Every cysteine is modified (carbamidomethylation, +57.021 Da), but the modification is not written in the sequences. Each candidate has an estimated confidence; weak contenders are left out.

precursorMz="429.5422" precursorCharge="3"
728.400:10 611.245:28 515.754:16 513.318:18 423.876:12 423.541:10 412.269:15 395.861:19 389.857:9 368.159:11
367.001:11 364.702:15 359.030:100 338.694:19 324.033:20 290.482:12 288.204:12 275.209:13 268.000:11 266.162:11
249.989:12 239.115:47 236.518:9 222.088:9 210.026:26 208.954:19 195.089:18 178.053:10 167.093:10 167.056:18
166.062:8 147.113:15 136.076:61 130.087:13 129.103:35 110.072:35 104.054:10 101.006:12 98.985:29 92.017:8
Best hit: THEQDYTHKK
P(correct): 99%
Elemental formula: C55H83N17O19
Monoisotopic mass: 1285.6051 Da
Mass error: -0.3 ppm
Explained intensity: 47%
Bond coverage: 8 of 9
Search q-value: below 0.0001
Residues the ladder does not order: Q4-D5
What each peak is:
  147.113 y1
  275.209 y2
  412.269 y3
  513.318 y4
  338.694 y5++
  395.861 y9+++
  239.115 b2
  368.159 b3
  611.245 b5
  129.103 y1-H2O
  130.087 y1-NH3
  515.754 y8-H2O++
  423.541 parent-H2O+++
  110.072 immonium H
  136.076 immonium Y
  423.876 parent-H2O+++ M+1

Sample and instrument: Protease for the digest: trypsin. Data acquired on Q Exactive.